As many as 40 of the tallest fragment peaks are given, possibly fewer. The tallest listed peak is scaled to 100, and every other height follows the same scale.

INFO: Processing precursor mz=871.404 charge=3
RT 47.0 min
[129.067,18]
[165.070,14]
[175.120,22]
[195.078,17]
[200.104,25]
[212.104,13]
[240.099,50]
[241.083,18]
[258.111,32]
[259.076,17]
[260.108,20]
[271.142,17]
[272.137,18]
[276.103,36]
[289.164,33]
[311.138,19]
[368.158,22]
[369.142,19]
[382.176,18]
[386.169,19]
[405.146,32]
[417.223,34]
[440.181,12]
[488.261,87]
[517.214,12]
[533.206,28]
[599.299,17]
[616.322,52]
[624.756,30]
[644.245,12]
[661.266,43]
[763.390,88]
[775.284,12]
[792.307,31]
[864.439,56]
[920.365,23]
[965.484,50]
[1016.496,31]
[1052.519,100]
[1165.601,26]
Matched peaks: y1 at 175.120; y2 at 289.164; y3 at 417.223; y4 at 488.261; y5 at 616.322; y6 at 763.390; y7 at 864.439; y8 at 965.484; y9 at 1052.519; y10 at 1165.601; b2 at 276.103; b3 at 405.146; b4 at 533.206; b5 at 661.266; b6 at 792.307; b7 at 920.365; y2-NH3 at 272.137; y5-NH3 at 599.299; b2-CH4SO at 212.104; b2-NH3 at 259.076; b5-NH3 at 644.245; b6-NH3 at 775.284; int QA at 200.104; int QE-H2O at 240.099; int QE at 258.111; int QM at 260.108; int QAA at 271.142; int QEQ-H2O at 368.158; int QEQ at 386.169; int EQQM at 517.214
What it could be:
  M[Oxidation]QEQQMQEQAAQLSTTFQAQNR 0.99
Molecular formula: C105H170N34O40S2
Intensity explained: 84%
Order taken from the database: M1-Q2, E8-Q12

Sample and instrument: Taxon: Homo sapiens. Digestion protease: trypsin. The spectra were recorded with HCD fragmentation.